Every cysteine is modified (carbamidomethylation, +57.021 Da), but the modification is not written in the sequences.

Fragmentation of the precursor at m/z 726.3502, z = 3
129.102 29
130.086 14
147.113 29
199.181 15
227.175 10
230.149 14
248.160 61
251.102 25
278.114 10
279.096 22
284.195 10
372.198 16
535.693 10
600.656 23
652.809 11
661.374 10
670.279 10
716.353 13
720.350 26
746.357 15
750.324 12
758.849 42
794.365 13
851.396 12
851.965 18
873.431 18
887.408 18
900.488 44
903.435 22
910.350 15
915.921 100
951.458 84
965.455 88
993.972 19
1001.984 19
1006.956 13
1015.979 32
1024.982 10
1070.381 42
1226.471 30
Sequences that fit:
1) ASGRPYNPSMSRPDAWGVTK: 90%
Elemental formula: C94H145N29O29S | Theoretical neutral mass: 2176.0484 Da | Precursor error: -9.0 ppm | Bond coverage: 9 of 19 | Organism: Mus musculus | Measured neutral mass: 2176.029 Da | Specificity: one end was not made by the enzyme
Annotation: {"y(1) +K": 147.113, "y(2) +T": 248.160, "y(6)": 661.374, "y(13)^2": 716.353, "y(16)^2 +PYN": 903.435, "b(4)": 372.198, "b(7) +PYN": 746.357, "b(12)^2": 652.809, "b(14)^2 +PD": 758.849, "b(15)^2 +A": 794.365, "b(16)^2 +W": 887.408, "b(17)^2 +G": 915.921, "b(18)^2 +V": 965.455, "b(19)^2 +T": 1015.979, "y(1)-18": 129.102, "y(1)-17": 130.086, "y(2)-18": 230.149, "precursor-18^3": 720.350, "internal-YN": 278.114}

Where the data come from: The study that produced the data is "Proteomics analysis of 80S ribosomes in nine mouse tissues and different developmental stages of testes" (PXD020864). Sample source (organism): Mus musculus. Sample details: material: liver; time: adult; extract: 80S ribosome (monosome) proteins. Enzyme used for proteolysis: trypsin. Which instrument and fragmentation? Orbitrap Fusion Lumos and HCD.